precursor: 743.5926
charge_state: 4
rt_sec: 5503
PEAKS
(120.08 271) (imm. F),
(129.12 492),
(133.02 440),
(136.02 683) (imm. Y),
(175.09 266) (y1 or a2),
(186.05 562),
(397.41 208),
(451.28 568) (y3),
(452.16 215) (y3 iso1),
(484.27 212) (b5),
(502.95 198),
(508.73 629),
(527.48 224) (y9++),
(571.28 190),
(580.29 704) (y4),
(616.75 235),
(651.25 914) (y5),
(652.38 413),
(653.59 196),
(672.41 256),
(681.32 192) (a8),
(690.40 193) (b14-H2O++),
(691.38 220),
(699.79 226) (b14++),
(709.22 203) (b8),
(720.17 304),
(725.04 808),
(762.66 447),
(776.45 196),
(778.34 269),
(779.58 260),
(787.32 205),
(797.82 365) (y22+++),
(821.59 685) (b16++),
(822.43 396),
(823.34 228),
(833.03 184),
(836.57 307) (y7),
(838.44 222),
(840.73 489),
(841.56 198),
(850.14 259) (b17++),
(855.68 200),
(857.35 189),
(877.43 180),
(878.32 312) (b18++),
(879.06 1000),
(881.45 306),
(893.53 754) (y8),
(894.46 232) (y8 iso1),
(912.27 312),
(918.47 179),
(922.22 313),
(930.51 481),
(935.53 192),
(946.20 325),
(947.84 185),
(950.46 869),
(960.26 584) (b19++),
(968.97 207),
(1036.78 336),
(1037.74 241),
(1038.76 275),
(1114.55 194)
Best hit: AMGHSPAGLFGFSHMLGGYC(cam)GGQAEYLR, 99%
Modifications: carbamidomethylation on C20; Calculated mass: 2970.3364 Da; Backbone bonds with an ion: 13 of 27; Protein match: Glutathione-dependent formaldehyde dehydrogenase (HKX05_19815, A0A7Y7QYK4); Neutral mass: 2970.341 Da; Order not fixed by the main ion series: A1-S5, A7-G8, L9-H14, M15-L16, G22-Q23, Y26-R28

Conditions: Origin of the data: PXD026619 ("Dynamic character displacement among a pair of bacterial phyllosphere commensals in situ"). Species listed for the study: Rhizobium sp. Leaf68 and Sphingomonas sp. Leaf257. The peptides result from digestion with trypsin. For these measurements the instrument was Orbitrap Fusion and fragmentation was done by HCD. Expect fragment mass errors of up to 0.5 m/z.